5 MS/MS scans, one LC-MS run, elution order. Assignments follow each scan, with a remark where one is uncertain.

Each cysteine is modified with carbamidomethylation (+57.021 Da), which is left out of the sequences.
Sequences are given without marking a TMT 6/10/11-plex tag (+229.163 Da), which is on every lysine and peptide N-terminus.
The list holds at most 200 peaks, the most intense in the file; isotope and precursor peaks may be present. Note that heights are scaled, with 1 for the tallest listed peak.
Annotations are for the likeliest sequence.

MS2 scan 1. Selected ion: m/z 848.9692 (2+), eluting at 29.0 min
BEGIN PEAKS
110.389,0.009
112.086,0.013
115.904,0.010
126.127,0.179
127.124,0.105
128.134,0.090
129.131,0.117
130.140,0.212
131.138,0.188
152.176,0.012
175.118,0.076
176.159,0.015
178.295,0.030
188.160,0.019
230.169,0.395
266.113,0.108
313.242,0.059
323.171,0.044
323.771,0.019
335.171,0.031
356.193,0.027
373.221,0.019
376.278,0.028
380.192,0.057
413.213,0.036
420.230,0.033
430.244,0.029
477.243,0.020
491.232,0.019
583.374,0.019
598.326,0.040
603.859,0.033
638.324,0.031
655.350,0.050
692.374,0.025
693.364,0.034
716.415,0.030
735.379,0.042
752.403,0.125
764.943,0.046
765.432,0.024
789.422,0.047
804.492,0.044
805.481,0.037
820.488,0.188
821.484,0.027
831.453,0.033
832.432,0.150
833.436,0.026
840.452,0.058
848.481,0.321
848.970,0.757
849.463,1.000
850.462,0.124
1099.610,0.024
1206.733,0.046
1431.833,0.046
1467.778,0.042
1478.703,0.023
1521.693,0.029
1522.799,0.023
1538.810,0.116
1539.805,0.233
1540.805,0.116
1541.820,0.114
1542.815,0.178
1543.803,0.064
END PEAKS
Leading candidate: unassigned

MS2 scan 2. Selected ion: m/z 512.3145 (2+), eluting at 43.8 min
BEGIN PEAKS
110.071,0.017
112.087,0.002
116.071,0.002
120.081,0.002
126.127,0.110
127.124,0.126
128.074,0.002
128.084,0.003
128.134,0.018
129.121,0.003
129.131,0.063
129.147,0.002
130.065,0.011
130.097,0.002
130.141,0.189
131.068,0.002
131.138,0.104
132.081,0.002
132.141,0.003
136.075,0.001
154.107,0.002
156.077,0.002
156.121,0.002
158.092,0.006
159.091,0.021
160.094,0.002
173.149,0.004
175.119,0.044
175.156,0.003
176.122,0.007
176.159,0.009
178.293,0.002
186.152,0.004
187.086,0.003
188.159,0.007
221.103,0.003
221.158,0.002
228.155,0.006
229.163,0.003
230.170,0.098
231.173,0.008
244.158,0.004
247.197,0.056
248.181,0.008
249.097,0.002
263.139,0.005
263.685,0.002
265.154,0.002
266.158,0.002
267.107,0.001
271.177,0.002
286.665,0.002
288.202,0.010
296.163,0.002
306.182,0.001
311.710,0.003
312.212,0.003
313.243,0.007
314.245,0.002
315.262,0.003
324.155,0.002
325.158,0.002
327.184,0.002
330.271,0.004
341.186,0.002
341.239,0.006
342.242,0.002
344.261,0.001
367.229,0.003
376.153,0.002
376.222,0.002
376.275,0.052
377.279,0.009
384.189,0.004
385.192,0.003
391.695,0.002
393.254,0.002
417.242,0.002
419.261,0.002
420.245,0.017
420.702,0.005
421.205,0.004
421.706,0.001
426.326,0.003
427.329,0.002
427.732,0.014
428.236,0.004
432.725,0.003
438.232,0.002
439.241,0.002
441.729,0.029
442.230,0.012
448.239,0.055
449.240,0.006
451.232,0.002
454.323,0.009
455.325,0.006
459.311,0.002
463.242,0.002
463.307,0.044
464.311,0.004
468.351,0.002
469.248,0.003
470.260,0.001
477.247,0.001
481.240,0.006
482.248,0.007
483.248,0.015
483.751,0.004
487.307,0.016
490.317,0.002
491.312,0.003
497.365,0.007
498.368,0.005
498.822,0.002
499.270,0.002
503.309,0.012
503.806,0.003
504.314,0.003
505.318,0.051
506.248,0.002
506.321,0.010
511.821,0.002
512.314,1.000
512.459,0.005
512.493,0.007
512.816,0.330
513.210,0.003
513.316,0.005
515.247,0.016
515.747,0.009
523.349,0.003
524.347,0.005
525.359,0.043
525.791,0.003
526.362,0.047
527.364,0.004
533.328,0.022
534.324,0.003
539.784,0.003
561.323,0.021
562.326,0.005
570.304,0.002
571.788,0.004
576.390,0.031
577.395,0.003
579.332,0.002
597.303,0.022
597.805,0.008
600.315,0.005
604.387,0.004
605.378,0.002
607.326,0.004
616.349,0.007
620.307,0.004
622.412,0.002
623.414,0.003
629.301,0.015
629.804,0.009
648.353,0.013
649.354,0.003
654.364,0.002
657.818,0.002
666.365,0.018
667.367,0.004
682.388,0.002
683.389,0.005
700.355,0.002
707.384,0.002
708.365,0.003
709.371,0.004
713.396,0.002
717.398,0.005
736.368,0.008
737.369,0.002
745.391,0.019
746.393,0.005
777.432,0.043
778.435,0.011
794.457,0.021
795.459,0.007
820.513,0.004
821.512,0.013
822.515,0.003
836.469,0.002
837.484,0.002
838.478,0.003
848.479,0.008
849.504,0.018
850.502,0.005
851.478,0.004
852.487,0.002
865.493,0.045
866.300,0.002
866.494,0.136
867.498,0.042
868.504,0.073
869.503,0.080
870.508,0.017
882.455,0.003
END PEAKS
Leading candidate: no confident match

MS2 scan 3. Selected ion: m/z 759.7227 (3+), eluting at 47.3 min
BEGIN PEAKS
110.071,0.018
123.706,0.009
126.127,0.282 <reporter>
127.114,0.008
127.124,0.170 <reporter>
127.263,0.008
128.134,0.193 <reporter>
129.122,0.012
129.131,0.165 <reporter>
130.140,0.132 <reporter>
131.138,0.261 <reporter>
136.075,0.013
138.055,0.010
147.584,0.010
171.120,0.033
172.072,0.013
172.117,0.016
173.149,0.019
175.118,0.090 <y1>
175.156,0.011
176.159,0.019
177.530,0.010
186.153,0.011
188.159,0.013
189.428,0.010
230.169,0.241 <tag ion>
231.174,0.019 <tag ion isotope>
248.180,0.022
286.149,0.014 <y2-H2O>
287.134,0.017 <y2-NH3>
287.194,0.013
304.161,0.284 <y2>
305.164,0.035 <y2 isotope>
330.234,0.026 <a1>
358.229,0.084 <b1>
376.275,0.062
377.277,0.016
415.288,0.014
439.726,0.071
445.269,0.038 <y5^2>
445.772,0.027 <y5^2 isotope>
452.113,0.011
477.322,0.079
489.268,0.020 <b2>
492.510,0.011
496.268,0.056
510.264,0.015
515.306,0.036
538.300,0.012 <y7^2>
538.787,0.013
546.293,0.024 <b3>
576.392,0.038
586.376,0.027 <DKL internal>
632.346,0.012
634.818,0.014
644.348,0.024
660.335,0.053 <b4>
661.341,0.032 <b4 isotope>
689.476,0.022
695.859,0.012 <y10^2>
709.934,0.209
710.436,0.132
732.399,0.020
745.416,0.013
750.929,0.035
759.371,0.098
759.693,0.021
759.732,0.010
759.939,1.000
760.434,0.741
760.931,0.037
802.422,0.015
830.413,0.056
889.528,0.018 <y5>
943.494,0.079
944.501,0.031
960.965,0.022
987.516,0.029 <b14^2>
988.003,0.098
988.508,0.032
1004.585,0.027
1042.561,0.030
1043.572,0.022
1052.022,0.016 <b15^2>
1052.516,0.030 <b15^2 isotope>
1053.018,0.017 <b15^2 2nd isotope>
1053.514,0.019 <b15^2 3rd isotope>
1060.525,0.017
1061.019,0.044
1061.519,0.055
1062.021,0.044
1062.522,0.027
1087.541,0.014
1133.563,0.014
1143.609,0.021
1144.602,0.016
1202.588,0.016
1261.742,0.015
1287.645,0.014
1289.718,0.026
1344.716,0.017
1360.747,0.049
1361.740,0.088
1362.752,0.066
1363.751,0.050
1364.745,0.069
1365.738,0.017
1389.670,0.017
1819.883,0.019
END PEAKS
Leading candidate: QMGNLNGEEADKLDER (highly likely)
Matched intensity: 36%

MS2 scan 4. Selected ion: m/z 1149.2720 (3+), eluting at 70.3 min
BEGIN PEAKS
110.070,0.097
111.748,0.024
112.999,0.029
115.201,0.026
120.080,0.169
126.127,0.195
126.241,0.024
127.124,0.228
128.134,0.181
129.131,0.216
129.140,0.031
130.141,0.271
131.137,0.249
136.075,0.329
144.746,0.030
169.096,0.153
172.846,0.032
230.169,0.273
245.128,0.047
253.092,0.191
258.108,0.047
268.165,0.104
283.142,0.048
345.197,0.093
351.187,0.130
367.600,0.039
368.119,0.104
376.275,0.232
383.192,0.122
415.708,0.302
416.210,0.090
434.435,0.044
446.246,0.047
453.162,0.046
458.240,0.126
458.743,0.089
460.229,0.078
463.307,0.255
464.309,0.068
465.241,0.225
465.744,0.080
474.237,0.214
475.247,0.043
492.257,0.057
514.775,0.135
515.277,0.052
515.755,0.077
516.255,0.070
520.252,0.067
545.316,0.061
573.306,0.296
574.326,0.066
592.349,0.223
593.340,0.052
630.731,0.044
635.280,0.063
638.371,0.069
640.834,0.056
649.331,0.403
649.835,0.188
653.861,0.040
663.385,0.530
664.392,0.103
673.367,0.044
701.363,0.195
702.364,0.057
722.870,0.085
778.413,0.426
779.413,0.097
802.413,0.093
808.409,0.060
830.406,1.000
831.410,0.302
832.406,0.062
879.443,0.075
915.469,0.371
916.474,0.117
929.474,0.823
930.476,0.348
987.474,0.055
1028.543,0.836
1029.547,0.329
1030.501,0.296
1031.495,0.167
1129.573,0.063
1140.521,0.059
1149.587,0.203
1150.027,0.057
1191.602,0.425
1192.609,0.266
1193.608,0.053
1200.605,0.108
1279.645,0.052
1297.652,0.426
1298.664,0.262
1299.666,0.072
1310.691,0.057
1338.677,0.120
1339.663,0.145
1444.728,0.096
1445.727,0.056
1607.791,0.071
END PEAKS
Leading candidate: unassigned

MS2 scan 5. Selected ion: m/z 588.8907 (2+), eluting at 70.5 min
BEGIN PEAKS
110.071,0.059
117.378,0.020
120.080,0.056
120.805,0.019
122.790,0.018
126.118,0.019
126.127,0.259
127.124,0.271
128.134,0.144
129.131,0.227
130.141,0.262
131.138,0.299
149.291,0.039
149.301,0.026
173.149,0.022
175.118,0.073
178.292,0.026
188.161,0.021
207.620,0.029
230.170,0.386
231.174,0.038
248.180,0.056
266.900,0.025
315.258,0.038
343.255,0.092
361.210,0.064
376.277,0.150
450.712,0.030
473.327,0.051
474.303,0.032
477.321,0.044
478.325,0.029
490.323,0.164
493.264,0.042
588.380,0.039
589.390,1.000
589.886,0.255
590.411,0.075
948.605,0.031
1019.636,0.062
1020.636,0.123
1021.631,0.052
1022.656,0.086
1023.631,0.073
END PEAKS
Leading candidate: unknown

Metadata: Species in the dataset: Homo sapiens and Mus musculus. Conditions of this sample: method: TMT isobaric labelling, high pH reversed-phase fractionation, nanoLC-MS/MS DDA; fraction: fraction 7. Digested with trypsin. The spectra were recorded with HCD fragmentation.